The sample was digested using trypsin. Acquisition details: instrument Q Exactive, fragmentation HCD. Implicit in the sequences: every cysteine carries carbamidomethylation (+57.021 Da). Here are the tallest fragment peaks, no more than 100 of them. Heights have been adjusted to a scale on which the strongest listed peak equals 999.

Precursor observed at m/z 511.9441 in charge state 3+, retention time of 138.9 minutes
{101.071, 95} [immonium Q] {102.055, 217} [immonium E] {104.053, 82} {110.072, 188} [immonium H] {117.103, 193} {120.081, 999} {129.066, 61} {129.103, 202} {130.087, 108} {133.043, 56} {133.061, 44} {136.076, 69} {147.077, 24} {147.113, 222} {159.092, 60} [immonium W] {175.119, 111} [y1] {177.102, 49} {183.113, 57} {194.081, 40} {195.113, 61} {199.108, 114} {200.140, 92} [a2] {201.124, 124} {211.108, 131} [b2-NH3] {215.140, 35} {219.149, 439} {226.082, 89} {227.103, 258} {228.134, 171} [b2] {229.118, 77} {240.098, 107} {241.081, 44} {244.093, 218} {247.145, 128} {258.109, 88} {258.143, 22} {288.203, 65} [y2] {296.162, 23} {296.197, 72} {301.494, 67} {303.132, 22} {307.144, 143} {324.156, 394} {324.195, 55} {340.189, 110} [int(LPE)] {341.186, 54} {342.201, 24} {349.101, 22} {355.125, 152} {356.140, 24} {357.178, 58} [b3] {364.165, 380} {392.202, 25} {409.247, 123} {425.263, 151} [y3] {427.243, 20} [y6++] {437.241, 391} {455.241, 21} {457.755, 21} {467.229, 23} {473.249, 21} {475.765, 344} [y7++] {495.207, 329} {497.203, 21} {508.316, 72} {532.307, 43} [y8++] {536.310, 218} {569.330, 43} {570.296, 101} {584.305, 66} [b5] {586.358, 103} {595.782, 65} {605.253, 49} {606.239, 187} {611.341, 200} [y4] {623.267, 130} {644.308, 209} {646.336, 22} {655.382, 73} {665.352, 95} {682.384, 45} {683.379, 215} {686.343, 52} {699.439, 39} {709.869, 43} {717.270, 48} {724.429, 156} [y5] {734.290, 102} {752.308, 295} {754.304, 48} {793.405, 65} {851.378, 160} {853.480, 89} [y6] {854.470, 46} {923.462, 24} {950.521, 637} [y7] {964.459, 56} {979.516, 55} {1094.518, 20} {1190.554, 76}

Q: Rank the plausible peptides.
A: VQENLPELWHLR, 99%
Further peaks fit a co-eluting peptide: VFPPEIVEQMGCK (3+, m/z 511.92): y1 147.11, b2 247.15, y2 307.14, y3 364.17, y4 495.21, b5 570.30, y5 623.27, b6 683.38, y6 752.31, y7 851.38, y8 964.46, y10 1190.55